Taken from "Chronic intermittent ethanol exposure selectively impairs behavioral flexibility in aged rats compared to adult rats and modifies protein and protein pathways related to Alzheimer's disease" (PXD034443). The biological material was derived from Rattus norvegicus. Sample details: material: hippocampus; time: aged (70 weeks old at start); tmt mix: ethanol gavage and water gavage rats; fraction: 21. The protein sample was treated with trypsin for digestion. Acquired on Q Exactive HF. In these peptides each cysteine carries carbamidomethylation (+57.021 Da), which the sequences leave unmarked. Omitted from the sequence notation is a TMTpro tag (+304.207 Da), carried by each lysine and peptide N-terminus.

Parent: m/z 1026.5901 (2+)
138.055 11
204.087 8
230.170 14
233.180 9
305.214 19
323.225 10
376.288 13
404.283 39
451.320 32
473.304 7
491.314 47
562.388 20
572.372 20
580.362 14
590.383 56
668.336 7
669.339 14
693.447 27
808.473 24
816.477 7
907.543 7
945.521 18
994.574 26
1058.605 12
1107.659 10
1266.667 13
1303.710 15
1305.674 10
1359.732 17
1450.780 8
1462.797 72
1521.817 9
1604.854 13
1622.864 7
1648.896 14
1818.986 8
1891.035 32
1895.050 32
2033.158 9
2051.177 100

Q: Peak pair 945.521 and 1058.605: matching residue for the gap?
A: The distance between the peaks is 113.084, which fits the residue mass of leucine or isoleucine (L/I), 113.084.

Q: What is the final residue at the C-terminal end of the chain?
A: That is lysine (K).

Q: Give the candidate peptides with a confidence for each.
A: VSVPEEISVDLEK, very strong

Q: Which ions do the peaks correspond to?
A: y1 at 451.320, y2 at 580.362, y3 at 693.447, y4 at 808.473, y5 at 907.543, y6 at 994.574, y7 at 1107.659, y10 at 1462.797, y12 at 1648.896, b1 at 404.283, b2 at 491.314, b3 at 590.383, b5 at 816.477, b6 at 945.521, b7 at 1058.605, b10 at 1359.732, b2-H2O at 473.304, b3-H2O at 572.372, a1 at 376.288, a3 at 562.388, intact tag at 305.214